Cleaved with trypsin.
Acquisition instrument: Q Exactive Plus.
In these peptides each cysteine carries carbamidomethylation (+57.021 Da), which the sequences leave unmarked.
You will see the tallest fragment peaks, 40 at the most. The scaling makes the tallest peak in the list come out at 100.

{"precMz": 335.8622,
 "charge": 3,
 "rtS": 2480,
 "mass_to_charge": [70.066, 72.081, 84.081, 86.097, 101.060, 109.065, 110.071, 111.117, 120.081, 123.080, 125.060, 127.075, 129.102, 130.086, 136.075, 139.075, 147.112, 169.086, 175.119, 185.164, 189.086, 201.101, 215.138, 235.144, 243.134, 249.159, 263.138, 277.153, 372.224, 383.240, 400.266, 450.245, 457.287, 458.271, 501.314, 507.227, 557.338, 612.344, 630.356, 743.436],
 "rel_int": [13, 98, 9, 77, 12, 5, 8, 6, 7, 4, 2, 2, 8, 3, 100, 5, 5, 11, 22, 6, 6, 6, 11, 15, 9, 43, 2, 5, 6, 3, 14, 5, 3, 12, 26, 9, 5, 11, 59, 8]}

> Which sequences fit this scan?
* VYIETPKR | confident, 99%

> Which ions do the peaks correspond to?
| m/z | ion |
|---|---|
| 70.07 | Imm-P |
| 72.08 | Imm-V |
| 84.08 | Imm-K-NH3 |
| 86.10 | Imm-L/I |
| 136.08 | Imm-Y |
| 175.12 | y1 |
| 215.14 | internal IE-CO |
| 235.14 | a2 |
| 243.13 | internal IE |
| 249.16 | internal YI-CO |
| 263.14 | b2 |
| 277.15 | internal YI |
| 372.22 | y6²⁺ |
| 383.24 | y3-NH3 |
| 400.27 | y3 |
| 501.31 | y4 |
| 612.34 | y5-H2O |
| 630.36 | y5 |
| 743.44 | y6 |

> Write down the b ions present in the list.
b2.

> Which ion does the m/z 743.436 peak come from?
m/z 743.436 represents y6, namely the last 6 residues (IETPKR), charge 1+.

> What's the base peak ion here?
The peak at m/z 136.075 is Imm-Y: the immonium ion of tyrosine.